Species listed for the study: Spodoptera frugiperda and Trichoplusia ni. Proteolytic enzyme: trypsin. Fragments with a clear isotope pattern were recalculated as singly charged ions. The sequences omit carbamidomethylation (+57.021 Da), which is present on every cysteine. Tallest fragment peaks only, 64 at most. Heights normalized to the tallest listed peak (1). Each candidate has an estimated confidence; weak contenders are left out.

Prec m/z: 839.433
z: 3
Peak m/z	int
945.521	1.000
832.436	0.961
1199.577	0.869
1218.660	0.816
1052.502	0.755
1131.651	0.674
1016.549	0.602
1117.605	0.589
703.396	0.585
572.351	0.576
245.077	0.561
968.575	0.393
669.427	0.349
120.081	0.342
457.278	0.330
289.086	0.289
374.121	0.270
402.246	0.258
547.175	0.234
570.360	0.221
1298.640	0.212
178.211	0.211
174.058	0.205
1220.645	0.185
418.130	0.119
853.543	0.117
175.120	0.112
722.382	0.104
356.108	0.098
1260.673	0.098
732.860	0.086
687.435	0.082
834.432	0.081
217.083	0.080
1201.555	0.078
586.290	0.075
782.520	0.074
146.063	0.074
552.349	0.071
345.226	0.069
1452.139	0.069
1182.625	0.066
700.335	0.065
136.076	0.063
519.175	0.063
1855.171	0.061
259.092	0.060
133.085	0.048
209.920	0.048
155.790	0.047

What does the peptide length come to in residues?
25 residues.

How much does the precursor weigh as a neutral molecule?
M = (m/z − 1.00728) × 3 = 2515.277 Da.

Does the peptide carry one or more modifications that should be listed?
No reportable modification.

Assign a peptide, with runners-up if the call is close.
1. LLSGHDVSEGGFVTTALEMGIGGIR (very high, 99%)

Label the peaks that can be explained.
120.081 [imm. F] | 175.120 [y1+] | 217.083 [SE internal] | 345.226 [y3+] | 402.246 [y4+] | 572.351 [y6+] | 703.396 [y7+] | 722.382 [b7+] | 832.436 [y8+] | 945.521 [y9+] | 1016.549 [y10+] | 1052.502 [b11+] | 1117.605 [y11+] | 1199.577 [b12+] | 1218.660 [y12+] | 1298.640 [b13+]

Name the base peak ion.
The annotation at m/z 945.521 is y9+, which stands for the last 9 residues (LEMGIGGIR), charge 1+.

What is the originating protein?
Phosphoribosylformylglycinamidine synthase (LOC113502690, A0A7E5WHE2, Trichoplusia ni), residues 955 to 979; number of other genes with the same peptide: 1.